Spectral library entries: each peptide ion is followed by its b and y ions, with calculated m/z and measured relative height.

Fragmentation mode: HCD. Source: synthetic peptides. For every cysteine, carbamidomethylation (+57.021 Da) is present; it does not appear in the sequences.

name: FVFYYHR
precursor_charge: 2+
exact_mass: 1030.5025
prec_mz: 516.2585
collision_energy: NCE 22
mass: [175.119,247.144,312.178,319.656,393.190,394.213,442.724,475.241,557.276,638.305,720.339,785.373,857.398,884.441]
int: [0.044,0.390,0.040,0.009,0.492,0.086,0.114,0.149,0.018,0.240,0.005,1.000,0.023,0.043]
ann: ["y(1)","b(2)","y(2)","y(4)++","y(5)++","b(3)","y(6)++","y(3)","b(4)","y(4)","b(5)","y(5)","b(6)","y(6)"]

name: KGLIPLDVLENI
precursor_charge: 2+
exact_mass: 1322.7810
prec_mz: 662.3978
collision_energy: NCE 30
mass: [132.102,246.145,299.208,412.292,488.271,622.429,737.456,836.524,912.504,949.608,1078.651,1192.694]
int: [0.202,0.545,0.084,0.887,0.065,0.110,0.449,1.000,0.136,0.556,0.534,0.135]
ann: ["y(1)","y(2)","b(3)","b(4)","y(4)","b(6)","b(7)","b(8)","y(8)","b(9)","b(10)","b(11)"]

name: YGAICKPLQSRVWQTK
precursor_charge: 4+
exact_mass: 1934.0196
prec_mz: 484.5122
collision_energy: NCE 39
mass: [147.113,221.092,248.160,292.129,376.219,414.903,452.754,510.945,516.783,548.640,562.298,572.319,573.325,591.326,621.851,661.367,685.899,765.914,817.468,822.456,904.500,1032.558,1145.643,1242.695,1370.790]
int: [0.421,0.490,0.349,0.217,0.054,0.033,0.020,0.097,0.077,0.019,0.094,0.026,0.146,0.033,1.000,0.053,0.234,0.144,0.030,0.036,0.162,0.234,0.148,0.582,0.015]
ann: ["y(1)","b(2)","y(2)","b(3)","y(3)","y(10)+++","y(7)++","y(12)+++","y(8)++","y(13)+++","y(4)","y(14)+++","y(9)++","y(15)+++","y(10)++","y(5)","y(11)++","y(12)++","y(6)","y(13)++","y(7)","y(8)","y(9)","y(10)","y(11)"]

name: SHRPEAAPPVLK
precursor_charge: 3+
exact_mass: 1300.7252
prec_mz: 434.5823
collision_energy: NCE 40
mass: [147.113,191.103,225.098,228.663,239.630,260.197,277.189,304.151,339.670,359.265,375.188,381.199,423.714,456.318,472.241,478.252,539.324,553.371,607.295,678.332,749.369,846.422,1042.543]
int: [0.393,0.013,0.155,0.011,0.007,0.238,0.046,0.166,0.213,0.026,1.000,0.114,0.615,0.161,0.119,0.022,0.018,0.179,0.128,0.170,0.643,0.020,0.016]
ann: ["y(1)","b(3)++","b(2)","y(4)++","b(4)++","y(2)","y(5)++","b(5)++","b(6)++","y(3)","b(7)++","b(3)","b(8)++","y(4)","b(9)++","b(4)","y(10)++","y(5)","b(5)","b(6)","b(7)","b(8)","b(10)"]

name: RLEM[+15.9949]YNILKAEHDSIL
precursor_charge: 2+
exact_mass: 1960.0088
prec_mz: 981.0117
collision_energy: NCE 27
mass: [399.235,584.304,689.363,713.346,757.893,784.384,815.406,858.922,912.479,915.464,936.461,1049.545,1177.640,1248.677,1377.719]
int: [0.067,0.231,0.077,0.093,0.294,0.170,0.496,0.345,0.134,1.000,0.109,0.206,0.219,0.123,0.129]
ann: ["b(3)","y(5)","b(11)++","y(6)","b(12)++","y(7)","b(13)++","b(14)++","y(8)","b(15)++","b(7)","b(8)","b(9)","b(10)","b(11)"]

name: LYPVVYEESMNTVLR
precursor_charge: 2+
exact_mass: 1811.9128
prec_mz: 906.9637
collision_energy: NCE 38
mass: [175.119,277.155,288.203,387.271,602.362,733.403,820.435,949.477,1078.520,1241.583,1340.651,1439.720,1536.773]
int: [0.407,0.282,0.063,0.061,0.075,0.136,0.379,0.448,0.607,1.000,0.685,0.083,0.169]
ann: ["y(1)","b(2)","y(2)","y(3)","y(5)","y(6)","y(7)","y(8)","y(9)","y(10)","y(11)","y(12)","y(13)"]

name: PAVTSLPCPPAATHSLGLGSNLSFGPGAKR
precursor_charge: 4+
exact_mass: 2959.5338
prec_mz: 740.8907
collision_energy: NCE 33
mass: [169.097,175.119,264.666,268.166,293.177,303.214,366.711,369.213,374.251,410.227,431.272,456.245,528.325,567.307,569.329,585.347,712.383,732.415,780.928,819.447,826.413,829.422,849.458,899.982,931.489,932.531,1019.545,1046.574,1068.071,1133.606,1148.087,1190.628,1196.613,1360.733]
int: [1.000,0.357,0.171,0.499,0.179,0.044,0.090,0.212,0.034,0.106,0.070,0.189,0.331,0.028,0.235,0.536,0.152,0.471,0.033,0.616,0.079,0.027,0.066,0.036,0.038,0.079,0.165,0.049,0.491,0.061,0.054,0.147,0.058,0.128]
ann: ["b(2)","y(1)","y(5)++","b(3)","y(6)++","y(2)","y(7)++","b(4)","y(3)","y(8)++","y(4)","b(5)","y(5)","y(11)++","b(6)","y(6)","y(22)+++","y(7)","y(16)++","y(8)","b(8)","b(17)++","y(17)++","y(18)++","y(28)+++","y(9)","y(21)++","y(10)","y(22)++","y(11)","y(23)++","y(12)","y(24)++","y(14)"]

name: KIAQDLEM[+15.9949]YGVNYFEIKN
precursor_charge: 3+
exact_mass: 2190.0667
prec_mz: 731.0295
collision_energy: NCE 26
mass: [133.061,242.186,261.156,313.223,374.240,464.232,473.239,503.282,556.309,583.282,632.816,650.351,669.393,689.837,771.369,798.436,813.414,909.424,927.457,945.471,1026.526,1083.547,1165.556]
int: [1.000,0.200,0.868,0.094,0.352,0.085,0.282,0.175,0.091,0.352,0.162,0.457,0.278,0.138,0.359,0.346,0.252,0.297,0.554,0.432,0.159,0.248,0.261]
ann: ["y(1)","b(2)","y(2)","b(3)","y(3)","y(7)++","b(8)++","y(4)","b(5)","b(10)++","b(11)++","y(5)","b(6)","b(12)++","b(13)++","b(7)","y(6)","b(15)++","y(7)","b(8)","y(8)","y(9)","b(10)"]

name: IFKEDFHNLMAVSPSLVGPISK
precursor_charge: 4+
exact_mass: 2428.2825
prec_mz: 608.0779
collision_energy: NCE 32
mass: [147.113,234.145,261.160,300.689,347.229,444.282,449.274,501.303,516.251,572.793,600.372,633.324,638.313,673.832,713.456,723.366,766.882,800.488,897.540,1445.725,1532.757]
int: [0.118,0.263,0.173,0.048,0.038,0.259,0.313,1.000,0.091,0.164,0.792,0.076,0.157,0.459,0.255,0.178,0.280,0.268,0.121,0.096,0.036]
ann: ["y(1)","y(2)","b(2)","y(6)++","y(3)","y(4)","y(9)++","y(5)","b(8)++","b(9)++","y(6)","b(5)","b(10)++","b(11)++","y(7)","b(12)++","b(13)++","y(8)","y(9)","b(12)","b(13)"]